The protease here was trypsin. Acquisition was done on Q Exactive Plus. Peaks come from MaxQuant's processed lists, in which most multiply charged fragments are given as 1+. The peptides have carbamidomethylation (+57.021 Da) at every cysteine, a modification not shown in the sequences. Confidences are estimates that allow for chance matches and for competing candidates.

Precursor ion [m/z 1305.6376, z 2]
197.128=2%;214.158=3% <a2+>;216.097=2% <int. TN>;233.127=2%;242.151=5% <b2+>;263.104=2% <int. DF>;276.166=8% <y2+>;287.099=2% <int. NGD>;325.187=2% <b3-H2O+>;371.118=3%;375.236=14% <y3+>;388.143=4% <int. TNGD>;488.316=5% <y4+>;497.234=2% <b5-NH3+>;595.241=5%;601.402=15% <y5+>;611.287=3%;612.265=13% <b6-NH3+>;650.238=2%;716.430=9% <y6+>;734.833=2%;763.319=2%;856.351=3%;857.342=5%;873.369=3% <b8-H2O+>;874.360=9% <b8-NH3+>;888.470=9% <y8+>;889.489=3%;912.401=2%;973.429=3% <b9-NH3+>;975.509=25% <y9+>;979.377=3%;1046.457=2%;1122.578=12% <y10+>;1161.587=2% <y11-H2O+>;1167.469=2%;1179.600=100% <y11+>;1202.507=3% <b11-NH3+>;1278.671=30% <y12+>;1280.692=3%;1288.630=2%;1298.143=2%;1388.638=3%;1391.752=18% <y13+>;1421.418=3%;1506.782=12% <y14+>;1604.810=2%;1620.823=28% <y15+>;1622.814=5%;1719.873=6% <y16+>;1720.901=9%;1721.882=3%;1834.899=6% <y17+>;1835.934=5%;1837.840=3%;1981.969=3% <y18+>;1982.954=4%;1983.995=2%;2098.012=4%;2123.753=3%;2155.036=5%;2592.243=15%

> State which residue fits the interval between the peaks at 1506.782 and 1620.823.
Subtraction gives 114.041, which matches the residue mass of asparagine (N) (114.043).

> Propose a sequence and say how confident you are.
QLTNGDFDVNDLVGFSGDDIIVTR [firm]

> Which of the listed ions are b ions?
b2.

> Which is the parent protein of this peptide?
Dipeptidyl aminopeptidase/acylaminoacyl peptidase (SAMN05444388_111135, A0A1M5THK4), residues 313 to 336 (other genes whose proteins hold it: 1).

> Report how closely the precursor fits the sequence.
The theoretical value, m/z 1305.6377, yields a relative error of -0.1 ppm.

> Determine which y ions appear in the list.
y2, y3, y4, y5, y6, y8, y9, y10, y11, y12, y13, y14, y15, y16, y17 and y18.